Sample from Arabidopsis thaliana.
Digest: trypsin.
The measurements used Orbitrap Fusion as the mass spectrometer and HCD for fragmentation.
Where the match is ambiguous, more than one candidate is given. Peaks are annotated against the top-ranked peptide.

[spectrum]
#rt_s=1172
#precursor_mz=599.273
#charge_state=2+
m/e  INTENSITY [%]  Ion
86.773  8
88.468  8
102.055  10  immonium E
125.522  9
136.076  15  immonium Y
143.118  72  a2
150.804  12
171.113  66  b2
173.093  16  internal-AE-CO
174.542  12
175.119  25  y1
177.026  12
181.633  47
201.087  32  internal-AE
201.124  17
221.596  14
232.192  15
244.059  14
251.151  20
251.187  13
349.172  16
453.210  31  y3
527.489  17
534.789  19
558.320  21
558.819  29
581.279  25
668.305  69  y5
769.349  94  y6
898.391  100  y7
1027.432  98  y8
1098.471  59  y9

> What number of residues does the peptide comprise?
10 residues in total.

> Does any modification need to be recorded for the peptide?
No reportable modification.

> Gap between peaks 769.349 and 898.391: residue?
The separation is 129.042, consistent with glutamate (E) at residue mass 129.043.

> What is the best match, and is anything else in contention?
VAEETSQYDR 0.99

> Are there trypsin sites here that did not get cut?
None present.

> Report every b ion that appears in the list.
b2.

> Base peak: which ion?
m/z 898.391 represents y7, namely the last 7 residues (ETSQYDR), charge 1+.

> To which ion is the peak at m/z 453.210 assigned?
The signal at m/z 453.210 is annotated y3: the last 3 residues (YDR), charge 1+.